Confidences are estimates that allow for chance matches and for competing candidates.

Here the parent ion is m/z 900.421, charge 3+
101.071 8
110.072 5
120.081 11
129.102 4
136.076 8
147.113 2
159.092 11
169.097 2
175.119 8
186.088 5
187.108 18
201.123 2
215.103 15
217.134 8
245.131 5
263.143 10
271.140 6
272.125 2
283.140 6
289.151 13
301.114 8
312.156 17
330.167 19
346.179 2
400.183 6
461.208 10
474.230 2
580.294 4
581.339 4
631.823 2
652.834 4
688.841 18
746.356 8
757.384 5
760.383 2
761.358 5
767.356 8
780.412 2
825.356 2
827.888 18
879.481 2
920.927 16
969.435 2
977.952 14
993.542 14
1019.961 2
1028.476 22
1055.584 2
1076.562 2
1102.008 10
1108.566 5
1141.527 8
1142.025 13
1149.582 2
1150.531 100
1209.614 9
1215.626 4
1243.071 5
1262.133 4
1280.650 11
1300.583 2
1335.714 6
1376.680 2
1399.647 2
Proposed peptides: {"VDGQPFTNWYDNGSNQVAFGRGNR": 0.99}
Modifications: none
Formula: C117H167N37O38
Calculated mass: 2698.2273 Da
Bond coverage: 14 of 23
Residues whose order the peaks leave open: G13-R21, G22-N23
Peaks accounted for:
1150.531 y20++
1028.476 y18++
827.888 y15++
688.841 y13++
187.108 a2
920.927 y16++
215.103 b2
977.952 y17++
1142.025 y20-NH3++
159.092 immonium W
120.081 immonium F
1102.008 y19++
175.119 y1
101.071 immonium Q
136.076 immonium Y
1141.527 y20-H2O++
301.114 internal DGQ
746.356 y14++
217.134 internal PF-CO
400.183 b4
283.140 internal GQP
1243.071 y22++
245.131 internal PF
186.088 internal GQ
969.435 y17-NH3++
346.179 y3
1376.680 y13
1300.583 y23++
631.823 y12++
1019.961 y18-NH3++
272.125 b3
760.383 y7-NH3

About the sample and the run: organism=Homo sapiens. Sample conditions: material: stimulated saliva; extract: LysC and trypsin digest; method: nano-LC C18 reversed phase, Q Exactive HF, top12 DDA HCD. Method used for fragmentation: HCD.